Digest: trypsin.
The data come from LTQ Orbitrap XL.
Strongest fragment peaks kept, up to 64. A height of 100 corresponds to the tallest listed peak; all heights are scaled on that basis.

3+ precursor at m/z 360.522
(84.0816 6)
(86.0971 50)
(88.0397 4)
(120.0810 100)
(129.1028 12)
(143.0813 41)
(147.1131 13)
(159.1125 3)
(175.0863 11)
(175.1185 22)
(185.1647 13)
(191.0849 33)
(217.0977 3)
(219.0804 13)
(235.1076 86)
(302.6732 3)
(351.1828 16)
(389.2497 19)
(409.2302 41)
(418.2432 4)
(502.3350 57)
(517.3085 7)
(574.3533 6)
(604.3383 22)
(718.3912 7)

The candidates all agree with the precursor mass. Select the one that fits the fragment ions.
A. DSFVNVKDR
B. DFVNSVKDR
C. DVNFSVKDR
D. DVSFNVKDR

B. For the b and y ions, the match counts are 3 for A, 7 for B, 5 for C and 3 for D.

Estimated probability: 99%
Annotation:
120.0810  F immonium
235.1076  a2
409.2302  y7++
604.3383  y5
175.1185  y1
351.1828  y6-NH3++
718.3912  y6
517.3085  y4
84.0816  K-NH3 immonium
418.2432  y3
88.0397  a1
302.6732  y5++